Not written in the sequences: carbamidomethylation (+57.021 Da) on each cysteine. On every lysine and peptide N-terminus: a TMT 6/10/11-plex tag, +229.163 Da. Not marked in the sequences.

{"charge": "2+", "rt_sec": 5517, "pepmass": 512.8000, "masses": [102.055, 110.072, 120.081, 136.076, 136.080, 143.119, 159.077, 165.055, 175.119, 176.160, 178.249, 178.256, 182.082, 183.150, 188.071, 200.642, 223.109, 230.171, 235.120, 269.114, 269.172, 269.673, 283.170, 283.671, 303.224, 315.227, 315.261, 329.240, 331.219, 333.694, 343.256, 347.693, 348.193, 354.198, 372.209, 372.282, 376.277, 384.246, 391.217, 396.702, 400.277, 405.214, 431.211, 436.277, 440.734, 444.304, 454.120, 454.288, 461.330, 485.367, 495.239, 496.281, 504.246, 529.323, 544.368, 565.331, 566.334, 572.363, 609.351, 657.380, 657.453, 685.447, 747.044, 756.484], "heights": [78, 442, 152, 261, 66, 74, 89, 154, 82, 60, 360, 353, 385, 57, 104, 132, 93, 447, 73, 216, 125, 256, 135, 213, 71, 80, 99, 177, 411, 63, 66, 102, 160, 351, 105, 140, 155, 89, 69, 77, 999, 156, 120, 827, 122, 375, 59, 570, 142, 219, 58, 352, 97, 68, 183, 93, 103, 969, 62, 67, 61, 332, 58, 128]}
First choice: TLQLASY
Confidence in the match: confident
PTMs: only the fixed ones | Molecular formula: C44[13C]4H78N9[15N]O14 | Intensity explained: 30% | Bonds covered: 6 of 6 | Protein match: Iron-containing alcohol dehydrogenase (Dhaf_2180, B8FSK3) | Location: 12-18 | Precursor neutral mass: 1023.585 Da | Specificity: one end was not made by the enzyme | Order not shown by the fragments: none
Fragment assignments: imm Y at 136.076, y1 at 182.082, tag ion at 230.171, y2 at 269.114, a1 at 303.224, b1 at 331.219, b2 at 444.304, a3 at 544.368, b3 at 572.363, a4 at 657.453, b4 at 685.447, b5 at 756.484

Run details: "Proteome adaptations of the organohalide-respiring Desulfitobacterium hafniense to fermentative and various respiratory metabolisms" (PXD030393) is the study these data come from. The biological material was derived from Desulfitobacterium hafniense DCB-2. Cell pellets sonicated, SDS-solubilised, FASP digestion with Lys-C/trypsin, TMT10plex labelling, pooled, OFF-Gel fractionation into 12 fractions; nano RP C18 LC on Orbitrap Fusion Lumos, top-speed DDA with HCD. Sample conditions: strain: DCB-2; material: cells; extract: OFF-Gel peptide fraction; fraction: 04. Cleavage enzyme: trypsin. Fragmentation by HCD; spectra measured on Orbitrap Fusion Lumos.